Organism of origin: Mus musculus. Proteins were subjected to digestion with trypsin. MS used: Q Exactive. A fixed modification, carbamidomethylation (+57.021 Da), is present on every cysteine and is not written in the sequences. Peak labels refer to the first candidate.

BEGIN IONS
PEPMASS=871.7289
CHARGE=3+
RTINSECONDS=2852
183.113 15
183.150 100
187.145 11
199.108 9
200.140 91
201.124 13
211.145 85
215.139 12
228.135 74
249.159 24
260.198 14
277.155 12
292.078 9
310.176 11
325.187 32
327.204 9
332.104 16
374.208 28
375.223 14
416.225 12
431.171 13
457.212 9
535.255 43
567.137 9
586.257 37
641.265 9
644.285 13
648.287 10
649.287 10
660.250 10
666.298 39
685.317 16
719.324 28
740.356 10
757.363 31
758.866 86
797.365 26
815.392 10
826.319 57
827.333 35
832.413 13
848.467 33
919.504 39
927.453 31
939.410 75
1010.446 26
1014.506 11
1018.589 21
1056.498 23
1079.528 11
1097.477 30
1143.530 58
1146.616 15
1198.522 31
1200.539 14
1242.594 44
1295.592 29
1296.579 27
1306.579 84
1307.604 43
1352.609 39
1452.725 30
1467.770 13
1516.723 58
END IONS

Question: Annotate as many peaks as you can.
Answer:
260.198: y2 +LK
375.223: y3 +D
535.255: y4 +C
666.298: y5 +M
826.319: y6 +C
939.410: y7 +I
1010.446: y8 +A
1097.477: y9 +S
1198.522: y10 +T
1295.592: y11 +P
648.287: y11(2+)
1352.609: y12 +G
228.135: b2 +IN
327.204: b3 +V
757.363: b7
1014.506: b10 +GIS
310.176: b3-NH3
641.265: b6-NH3
797.365: b8-NH3
200.140: a2
332.104: internal CGN
431.171: internal NVCG
567.137: internal CMCD

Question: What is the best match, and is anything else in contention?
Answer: INVCGNVGISSCGPTSAICMCDLK, probability 99%

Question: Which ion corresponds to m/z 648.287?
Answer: The ion y11(2+) gives the peak at m/z 648.287; it corresponds to the last 11 residues (PTSAICMCDLK), charge 2+.

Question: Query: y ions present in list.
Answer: y2, y3, y4, y5, y6, y7, y8, y9, y10, y11 and y12.

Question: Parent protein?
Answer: Cation-independent mannose-6-phosphate receptor (Igf2r, Q07113), residues 61 to 84.

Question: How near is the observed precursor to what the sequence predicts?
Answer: +4.7 ppm, based on a calculated m/z of 871.7248.